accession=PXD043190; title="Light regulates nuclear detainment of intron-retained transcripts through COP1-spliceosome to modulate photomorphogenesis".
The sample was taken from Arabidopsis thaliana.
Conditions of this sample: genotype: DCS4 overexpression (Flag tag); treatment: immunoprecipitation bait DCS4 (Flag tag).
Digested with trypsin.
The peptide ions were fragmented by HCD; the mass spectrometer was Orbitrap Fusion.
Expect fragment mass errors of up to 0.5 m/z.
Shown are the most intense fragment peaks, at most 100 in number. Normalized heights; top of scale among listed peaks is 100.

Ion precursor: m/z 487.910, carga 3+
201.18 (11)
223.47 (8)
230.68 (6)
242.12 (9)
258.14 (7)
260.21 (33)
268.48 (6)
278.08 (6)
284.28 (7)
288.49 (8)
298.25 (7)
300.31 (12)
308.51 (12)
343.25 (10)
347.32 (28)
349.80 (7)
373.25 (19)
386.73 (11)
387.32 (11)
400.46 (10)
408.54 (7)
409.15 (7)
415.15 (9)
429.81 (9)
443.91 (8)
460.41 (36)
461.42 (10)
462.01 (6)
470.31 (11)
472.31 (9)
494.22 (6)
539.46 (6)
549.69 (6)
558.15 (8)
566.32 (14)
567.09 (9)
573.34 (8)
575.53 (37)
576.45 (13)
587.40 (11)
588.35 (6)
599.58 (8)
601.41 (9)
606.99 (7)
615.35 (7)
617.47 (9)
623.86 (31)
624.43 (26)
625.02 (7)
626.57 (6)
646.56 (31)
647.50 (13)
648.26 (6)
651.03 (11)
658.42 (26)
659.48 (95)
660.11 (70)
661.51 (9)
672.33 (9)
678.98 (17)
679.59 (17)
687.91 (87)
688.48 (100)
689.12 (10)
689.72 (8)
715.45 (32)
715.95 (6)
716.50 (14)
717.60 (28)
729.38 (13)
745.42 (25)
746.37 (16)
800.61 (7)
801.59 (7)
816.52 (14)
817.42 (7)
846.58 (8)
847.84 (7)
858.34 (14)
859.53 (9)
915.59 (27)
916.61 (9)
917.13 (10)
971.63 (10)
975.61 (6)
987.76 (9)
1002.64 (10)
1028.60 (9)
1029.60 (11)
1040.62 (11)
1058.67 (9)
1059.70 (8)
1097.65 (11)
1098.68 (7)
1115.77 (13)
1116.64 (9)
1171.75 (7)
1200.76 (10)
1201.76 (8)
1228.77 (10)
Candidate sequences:
1) SGADREEAADLSLK [near certain]
Calculated mass: 1460.7107 Da
Backbone bonds with an ion: 13 of 13
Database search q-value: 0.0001
Observed mass: 1460.708 Da
Order not fixed by the main ion series: none
Explained peaks:
y2 260.21
y3 347.32
y4 460.41
y5 575.53
y5++ 288.49
y6 646.56
y7 717.60
y8 846.58
y9 975.61
y10++ 566.32
y11++ 623.86
y12++ 659.48
y13++ 687.91
b7 745.42
b7++ 373.25
b8 816.52
b10 1002.64
b11 1115.77
b13++ 658.42
b5-NH3 470.31
b11-H2O 1097.65
y4 isotope 461.42
y5 isotope 576.45
y6 isotope 647.50
b7 isotope 746.37
b8 isotope 817.42
b11-H2O isotope 1098.68
b11 isotope 1116.64